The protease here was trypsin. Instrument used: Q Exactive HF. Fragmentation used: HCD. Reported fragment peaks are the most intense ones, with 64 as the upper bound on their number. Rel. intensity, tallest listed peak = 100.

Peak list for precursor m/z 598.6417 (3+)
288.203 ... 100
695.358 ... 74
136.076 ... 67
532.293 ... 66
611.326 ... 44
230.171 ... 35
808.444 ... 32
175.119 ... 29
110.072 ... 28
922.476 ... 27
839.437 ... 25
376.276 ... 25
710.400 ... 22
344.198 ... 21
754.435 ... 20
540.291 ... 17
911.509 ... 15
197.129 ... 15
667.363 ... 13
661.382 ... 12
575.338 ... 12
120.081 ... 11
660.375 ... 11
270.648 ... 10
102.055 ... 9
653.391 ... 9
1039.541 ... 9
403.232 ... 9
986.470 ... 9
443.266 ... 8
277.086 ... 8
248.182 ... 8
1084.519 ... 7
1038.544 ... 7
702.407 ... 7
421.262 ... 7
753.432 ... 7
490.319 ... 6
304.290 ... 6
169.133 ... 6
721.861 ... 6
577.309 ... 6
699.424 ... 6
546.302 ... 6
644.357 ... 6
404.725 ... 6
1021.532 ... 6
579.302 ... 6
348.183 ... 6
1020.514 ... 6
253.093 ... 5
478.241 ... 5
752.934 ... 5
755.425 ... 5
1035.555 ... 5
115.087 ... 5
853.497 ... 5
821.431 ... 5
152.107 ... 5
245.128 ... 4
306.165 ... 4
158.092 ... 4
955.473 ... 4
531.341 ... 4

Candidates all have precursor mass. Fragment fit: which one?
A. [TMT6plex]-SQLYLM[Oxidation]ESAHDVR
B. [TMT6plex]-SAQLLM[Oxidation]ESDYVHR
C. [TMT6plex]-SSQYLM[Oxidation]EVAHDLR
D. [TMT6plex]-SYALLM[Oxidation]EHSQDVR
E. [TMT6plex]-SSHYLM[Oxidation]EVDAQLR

C

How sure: 0.99
Ions assigned:
y1 175.119
y2 288.203
y3 403.232
y4 540.291
y4^2 270.648
y5 611.326
y5^2 306.165
y6 710.400
y7 839.437
y8 986.470
b3 532.293
b4 695.358
b5 808.444
b6 955.473
b7 1084.519
y1-17 158.092
y7-18 821.431
y8-64 922.476
y9-64 1035.555
b7-64 1020.514
a4 667.363
p-64^3 577.309
int. HD 253.093
int. M[Oxidation]E 277.086
immonium E 102.055
immonium H 110.072
immonium Y 136.076
tag ion 230.171